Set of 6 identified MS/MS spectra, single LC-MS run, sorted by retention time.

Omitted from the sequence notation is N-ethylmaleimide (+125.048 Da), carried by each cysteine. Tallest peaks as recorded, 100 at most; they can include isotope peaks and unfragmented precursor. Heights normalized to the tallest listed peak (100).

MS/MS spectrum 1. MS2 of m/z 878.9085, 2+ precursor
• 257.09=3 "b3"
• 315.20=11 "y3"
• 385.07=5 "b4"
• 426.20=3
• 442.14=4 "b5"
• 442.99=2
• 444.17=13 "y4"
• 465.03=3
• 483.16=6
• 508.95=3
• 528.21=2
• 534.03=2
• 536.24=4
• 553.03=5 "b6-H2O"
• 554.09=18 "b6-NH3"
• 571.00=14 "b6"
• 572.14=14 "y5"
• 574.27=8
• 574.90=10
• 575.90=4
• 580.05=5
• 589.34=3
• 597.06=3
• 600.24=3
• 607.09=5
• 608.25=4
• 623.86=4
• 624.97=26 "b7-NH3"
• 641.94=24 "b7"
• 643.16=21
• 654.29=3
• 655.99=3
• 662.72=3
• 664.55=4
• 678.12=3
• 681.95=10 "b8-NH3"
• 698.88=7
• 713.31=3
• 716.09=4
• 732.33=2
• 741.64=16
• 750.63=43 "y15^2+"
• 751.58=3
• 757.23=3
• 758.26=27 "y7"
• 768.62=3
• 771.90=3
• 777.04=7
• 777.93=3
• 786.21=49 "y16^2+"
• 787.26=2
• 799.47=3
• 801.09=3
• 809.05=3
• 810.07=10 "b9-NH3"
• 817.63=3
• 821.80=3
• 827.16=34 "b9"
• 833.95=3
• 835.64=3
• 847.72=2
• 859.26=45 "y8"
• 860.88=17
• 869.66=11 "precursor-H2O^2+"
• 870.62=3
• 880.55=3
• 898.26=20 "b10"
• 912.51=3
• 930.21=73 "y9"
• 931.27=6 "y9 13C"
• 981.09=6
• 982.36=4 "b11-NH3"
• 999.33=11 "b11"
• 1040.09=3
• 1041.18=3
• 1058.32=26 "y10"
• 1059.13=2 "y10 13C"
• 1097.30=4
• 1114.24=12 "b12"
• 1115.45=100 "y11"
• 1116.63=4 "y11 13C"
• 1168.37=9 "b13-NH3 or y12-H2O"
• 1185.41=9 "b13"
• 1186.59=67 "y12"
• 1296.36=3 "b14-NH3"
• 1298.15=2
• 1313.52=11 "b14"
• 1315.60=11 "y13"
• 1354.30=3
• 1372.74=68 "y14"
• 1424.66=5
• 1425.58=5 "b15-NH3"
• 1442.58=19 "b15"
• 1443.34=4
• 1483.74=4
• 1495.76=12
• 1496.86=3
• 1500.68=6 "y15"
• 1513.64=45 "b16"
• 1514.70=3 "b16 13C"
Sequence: NAAQGEAGQATDAQEAPK
Probability: 0.99
Error: +0.0 ppm; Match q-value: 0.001

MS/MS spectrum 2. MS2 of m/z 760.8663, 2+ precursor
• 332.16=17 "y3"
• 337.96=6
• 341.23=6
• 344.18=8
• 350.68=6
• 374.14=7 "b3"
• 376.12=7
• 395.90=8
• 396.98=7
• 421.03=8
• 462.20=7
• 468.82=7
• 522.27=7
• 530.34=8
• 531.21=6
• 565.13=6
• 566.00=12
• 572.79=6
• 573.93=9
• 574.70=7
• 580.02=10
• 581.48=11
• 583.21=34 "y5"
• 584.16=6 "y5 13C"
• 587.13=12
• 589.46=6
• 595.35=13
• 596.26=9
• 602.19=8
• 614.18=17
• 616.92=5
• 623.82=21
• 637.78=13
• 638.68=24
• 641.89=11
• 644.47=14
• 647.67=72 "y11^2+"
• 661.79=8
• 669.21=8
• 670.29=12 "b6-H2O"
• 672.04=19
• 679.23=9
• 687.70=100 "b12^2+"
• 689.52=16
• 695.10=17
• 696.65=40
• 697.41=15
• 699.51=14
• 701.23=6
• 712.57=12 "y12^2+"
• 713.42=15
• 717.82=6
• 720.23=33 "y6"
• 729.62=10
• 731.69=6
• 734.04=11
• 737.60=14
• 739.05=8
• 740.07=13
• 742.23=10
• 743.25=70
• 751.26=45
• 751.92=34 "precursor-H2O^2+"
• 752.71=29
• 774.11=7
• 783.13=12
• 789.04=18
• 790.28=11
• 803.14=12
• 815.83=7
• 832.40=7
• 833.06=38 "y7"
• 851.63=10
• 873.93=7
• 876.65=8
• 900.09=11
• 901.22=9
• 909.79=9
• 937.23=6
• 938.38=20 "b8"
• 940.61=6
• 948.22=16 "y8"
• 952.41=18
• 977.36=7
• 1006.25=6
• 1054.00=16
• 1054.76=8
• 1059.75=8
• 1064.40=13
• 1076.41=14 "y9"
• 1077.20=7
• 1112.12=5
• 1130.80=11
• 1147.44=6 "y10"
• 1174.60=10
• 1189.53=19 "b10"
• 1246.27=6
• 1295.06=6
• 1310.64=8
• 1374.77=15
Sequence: PEFAQDLHNHGQK
Probability: 0.99
Error: +0.8 ppm; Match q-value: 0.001; Species: Mus musculus

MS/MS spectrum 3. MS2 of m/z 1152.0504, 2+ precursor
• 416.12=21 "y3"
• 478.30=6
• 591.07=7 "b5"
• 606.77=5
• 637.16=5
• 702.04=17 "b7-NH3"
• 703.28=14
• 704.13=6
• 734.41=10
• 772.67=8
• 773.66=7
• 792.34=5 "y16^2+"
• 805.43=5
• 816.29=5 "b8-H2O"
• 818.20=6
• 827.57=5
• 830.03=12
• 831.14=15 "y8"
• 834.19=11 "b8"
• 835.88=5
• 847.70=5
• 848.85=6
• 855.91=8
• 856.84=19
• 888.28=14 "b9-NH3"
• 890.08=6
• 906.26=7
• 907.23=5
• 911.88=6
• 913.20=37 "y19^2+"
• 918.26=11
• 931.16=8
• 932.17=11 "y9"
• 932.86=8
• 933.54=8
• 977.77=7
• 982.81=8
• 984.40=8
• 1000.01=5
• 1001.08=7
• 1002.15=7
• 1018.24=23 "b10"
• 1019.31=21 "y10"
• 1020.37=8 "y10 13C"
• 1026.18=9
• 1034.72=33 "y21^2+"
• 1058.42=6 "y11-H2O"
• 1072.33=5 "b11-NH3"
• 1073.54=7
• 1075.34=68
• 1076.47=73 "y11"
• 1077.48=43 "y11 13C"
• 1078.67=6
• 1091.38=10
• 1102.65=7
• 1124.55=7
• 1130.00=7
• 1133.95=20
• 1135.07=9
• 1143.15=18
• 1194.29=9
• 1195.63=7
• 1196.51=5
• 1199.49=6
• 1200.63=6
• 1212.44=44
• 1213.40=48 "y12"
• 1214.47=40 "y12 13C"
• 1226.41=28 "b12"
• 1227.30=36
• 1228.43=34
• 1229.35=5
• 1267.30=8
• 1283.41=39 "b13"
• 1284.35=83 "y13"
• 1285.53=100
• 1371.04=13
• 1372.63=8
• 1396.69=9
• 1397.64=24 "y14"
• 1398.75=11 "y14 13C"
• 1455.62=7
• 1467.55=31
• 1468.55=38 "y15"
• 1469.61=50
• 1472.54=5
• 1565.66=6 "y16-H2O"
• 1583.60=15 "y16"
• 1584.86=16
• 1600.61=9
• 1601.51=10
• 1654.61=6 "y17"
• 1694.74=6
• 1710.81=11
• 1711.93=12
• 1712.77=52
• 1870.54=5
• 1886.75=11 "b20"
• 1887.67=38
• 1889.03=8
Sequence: YANEIGADAIAHGSTGAGN(deam)DQIR picked at isotope +1
Probability: 0.85
Other candidates: none of these 0.15

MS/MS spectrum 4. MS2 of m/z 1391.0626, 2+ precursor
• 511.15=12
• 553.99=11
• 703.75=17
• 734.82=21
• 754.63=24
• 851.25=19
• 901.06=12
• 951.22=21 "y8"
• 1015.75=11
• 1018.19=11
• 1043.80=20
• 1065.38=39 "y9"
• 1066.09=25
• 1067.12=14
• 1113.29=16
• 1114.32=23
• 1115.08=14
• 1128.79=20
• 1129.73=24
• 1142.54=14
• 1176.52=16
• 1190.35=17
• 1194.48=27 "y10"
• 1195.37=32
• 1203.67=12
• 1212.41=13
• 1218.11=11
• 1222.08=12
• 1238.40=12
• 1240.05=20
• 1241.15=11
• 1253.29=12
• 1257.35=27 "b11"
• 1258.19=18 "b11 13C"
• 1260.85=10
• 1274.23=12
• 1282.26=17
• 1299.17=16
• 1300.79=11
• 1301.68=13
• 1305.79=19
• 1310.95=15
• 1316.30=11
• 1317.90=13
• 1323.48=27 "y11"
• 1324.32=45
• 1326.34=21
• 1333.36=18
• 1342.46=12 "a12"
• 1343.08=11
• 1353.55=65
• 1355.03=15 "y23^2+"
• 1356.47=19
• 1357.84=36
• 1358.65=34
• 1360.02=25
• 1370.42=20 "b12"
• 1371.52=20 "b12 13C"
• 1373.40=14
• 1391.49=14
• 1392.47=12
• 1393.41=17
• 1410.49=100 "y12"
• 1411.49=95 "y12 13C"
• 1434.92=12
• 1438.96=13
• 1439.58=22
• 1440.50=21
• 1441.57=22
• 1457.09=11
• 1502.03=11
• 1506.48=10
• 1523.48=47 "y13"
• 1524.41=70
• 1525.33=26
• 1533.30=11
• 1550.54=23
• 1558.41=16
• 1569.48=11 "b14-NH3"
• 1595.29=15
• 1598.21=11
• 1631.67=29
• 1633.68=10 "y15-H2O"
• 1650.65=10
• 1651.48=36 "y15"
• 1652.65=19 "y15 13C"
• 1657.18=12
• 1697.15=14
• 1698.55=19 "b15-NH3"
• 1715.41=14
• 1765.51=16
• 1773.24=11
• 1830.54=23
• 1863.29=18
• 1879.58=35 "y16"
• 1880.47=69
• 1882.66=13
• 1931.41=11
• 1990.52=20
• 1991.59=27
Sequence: AADCESAQCGALSEENTDTEQTEK picked at isotope +1
Probability: 0.90
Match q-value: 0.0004

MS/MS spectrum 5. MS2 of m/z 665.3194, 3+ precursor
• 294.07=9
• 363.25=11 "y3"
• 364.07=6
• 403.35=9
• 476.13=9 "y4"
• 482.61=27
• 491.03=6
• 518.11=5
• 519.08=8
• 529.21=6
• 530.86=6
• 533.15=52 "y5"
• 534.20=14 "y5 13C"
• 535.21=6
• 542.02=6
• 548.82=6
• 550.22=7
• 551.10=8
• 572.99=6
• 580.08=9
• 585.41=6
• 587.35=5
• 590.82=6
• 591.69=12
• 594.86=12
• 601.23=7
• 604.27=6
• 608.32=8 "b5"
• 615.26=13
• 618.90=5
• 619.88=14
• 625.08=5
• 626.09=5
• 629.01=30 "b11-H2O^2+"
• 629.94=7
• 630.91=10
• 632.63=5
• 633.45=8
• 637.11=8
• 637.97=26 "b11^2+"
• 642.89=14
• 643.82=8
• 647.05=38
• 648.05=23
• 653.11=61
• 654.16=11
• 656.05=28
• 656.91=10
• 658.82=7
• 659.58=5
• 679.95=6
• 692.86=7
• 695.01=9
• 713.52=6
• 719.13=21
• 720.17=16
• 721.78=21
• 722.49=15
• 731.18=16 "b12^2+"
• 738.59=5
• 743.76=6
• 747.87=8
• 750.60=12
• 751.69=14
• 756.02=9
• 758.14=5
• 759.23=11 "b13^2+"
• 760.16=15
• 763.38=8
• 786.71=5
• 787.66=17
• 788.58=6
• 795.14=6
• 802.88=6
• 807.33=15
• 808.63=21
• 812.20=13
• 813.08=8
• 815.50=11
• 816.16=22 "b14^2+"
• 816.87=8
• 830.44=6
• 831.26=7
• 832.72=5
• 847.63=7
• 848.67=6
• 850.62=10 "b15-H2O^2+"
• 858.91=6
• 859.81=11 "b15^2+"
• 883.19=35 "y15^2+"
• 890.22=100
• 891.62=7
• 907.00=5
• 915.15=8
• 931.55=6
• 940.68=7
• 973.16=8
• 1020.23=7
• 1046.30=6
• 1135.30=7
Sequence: NNELHSVYETSWGLSTR picked at isotope +1
Probability: 0.98
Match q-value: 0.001

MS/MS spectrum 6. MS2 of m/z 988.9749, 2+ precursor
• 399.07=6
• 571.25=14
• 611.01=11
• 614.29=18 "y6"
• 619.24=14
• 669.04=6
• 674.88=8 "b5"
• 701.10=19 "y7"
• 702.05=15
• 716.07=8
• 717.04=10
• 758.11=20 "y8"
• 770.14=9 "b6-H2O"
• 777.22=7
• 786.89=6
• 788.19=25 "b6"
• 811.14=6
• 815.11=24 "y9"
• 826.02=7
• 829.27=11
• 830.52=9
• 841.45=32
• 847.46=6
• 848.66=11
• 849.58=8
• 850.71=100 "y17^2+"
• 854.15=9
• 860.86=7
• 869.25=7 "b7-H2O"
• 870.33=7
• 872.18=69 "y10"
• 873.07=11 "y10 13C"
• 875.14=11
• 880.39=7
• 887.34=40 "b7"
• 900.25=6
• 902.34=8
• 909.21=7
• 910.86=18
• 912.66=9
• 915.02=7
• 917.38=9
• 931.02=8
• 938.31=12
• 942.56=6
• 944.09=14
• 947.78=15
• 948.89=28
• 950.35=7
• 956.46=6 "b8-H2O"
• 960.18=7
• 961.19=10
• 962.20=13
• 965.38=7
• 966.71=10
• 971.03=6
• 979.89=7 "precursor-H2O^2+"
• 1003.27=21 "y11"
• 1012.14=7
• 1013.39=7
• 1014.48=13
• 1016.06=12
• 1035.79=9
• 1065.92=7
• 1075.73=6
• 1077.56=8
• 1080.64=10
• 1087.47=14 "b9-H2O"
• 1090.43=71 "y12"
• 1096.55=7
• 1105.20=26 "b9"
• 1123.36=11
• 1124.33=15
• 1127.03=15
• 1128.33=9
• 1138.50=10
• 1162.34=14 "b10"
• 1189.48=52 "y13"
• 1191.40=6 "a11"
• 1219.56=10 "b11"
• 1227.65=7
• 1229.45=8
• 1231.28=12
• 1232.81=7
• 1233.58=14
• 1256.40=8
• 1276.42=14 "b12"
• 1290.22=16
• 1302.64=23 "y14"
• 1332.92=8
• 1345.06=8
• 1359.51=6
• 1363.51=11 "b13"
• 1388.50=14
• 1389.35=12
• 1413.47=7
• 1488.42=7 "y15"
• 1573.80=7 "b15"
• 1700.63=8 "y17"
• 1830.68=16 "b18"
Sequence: FEPDWIVSMGGGSPIDAAK
Probability: 0.99
Error: +0.1 ppm; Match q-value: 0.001

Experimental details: Proteins were proteolysed with trypsin. Setup: Orbitrap Fusion Lumos, CID. Fragment m/z values are accurate only to about 0.5.